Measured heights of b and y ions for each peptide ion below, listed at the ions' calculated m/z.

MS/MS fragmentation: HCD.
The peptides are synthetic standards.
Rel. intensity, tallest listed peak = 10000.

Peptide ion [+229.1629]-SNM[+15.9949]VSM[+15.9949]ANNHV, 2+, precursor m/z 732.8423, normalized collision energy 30
255.145(10000) (y2+)
317.202(1053) (b1+)
369.188(2632) (y3+)
431.245(526) (b2+)
483.231(1053) (y4+)
554.268(1053) (y5+)
578.281(526) (b3+)
674.303(7368) (b10++)
677.349(2632) (b4+)
764.381(1053) (b5+)
788.336(1578) (y7+)
911.416(1053) (b6+)
982.453(1053) (b7+)
1096.496(1578) (b8+)
1210.539(4211) (b9+)

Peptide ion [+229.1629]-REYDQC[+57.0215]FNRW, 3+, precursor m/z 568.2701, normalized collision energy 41
193.639(1300) (b1++)
205.097(500) (y1+)
258.161(1600) (b2++)
339.692(500) (b3++)
386.271(400) (b1+)
397.206(10000) (b4++)
461.235(2100) (b5++)
475.241(1700) (y3+)
515.314(200) (b2+)
541.250(2200) (b6++)
614.785(600) (b7++)
622.310(2300) (y4+)
671.806(1600) (b8++)
678.377(500) (b3+)
782.340(2100) (y5+)
793.404(2000) (b4+)
910.399(2300) (y6+)
921.463(500) (b5+)
1025.426(500) (y7+)
1188.489(400) (y8+)
1317.532(300) (y9+)

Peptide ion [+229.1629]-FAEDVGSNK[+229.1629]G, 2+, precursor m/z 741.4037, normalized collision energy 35
377.239(4600) (b1+)
433.297(1600) (y2+)
448.276(2900) (b2+)
547.340(1400) (y3+)
577.318(2700) (b3+)
634.372(1200) (y4+)
691.394(4600) (y5+)
692.345(10000) (b4+)
703.888(1100) (b9++)
790.462(6299) (y6+)
848.435(1100) (b6+)
905.489(1700) (y7+)
935.467(600) (b7+)
1034.532(800) (y8+)
1049.510(600) (b8+)
1105.569(2100) (y9+)

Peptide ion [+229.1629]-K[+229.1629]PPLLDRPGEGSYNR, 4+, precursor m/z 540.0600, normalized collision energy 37
175.119(3000) (y1+)
294.218(9502) (b1++)
342.744(1500) (b2++)
426.948(2000) (b7+++)
440.201(1000) (y8++)
447.812(2500) (b4++)
491.920(500) (y13+++)
504.355(1500) (b5++)
518.252(3999) (y9++)
521.320(1000) (b10+++)
524.271(2000) (y14+++)
561.868(3501) (b6++)
569.338(2000) (b12+++)
587.428(2000) (b1+)
596.279(3000) (y5+)
623.693(1000) (b13+++)
632.307(1000) (y11++)
661.707(3000) (b14+++)
688.849(1000) (y12++)
725.321(500) (y6+)
737.376(3999) (y13++)
782.343(1000) (y7+)
785.902(10000) (y14++)
879.396(3000) (y8+)

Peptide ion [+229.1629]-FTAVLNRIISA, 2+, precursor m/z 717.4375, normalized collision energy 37
177.087(1500) (y2+)
377.239(5400) (b1+)
478.286(2400) (b2+)
516.314(10000) (b7++)
549.323(3301) (b3+)
559.356(1700) (y5+)
572.856(3899) (b8++)
629.398(3501) (b9++)
648.392(9102) (b4+)
672.914(1801) (b10++)
673.399(2700) (y6+)
761.476(4900) (b5+)
786.483(1200) (y7+)
875.519(1200) (b6+)
885.552(1801) (y8+)
956.589(2100) (y9+)
1057.636(4700) (y10+)